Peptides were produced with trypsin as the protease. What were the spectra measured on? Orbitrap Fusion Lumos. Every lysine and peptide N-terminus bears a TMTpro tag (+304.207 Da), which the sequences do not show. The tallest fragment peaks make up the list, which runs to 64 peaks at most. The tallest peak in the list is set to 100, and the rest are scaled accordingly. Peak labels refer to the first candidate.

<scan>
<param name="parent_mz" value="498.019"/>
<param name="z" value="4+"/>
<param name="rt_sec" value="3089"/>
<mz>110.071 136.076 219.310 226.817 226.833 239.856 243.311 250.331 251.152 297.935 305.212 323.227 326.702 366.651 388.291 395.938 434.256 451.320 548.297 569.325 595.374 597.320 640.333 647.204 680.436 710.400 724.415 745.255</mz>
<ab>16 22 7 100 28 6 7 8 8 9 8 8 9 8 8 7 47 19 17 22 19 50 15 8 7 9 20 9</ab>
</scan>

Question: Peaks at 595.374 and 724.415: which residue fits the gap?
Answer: It works out to 129.041, which fits glutamate (E) (residue mass 129.043).

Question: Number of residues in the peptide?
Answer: Residue count: 12.

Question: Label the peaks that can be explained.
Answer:
imm. H: 110.071
imm. Y: 136.076
cleaved tag: 305.212
b1+: 434.256
y1+: 451.320
a2+: 569.325
y3+: 595.374
b2+: 597.320
y9++: 640.333
b3+: 710.400
y4+: 724.415

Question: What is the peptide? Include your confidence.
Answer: EYLPASYHEGSK
Confidence: 0.99
Alternative assignments: n/a

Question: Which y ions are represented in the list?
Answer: y1, y3, y4 and y9.

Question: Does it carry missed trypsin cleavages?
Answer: No.

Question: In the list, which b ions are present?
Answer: b1, b2 and b3.

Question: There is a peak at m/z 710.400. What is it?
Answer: Identity of m/z 710.400: b3+ - the first 3 residues (EYL), charge 1+.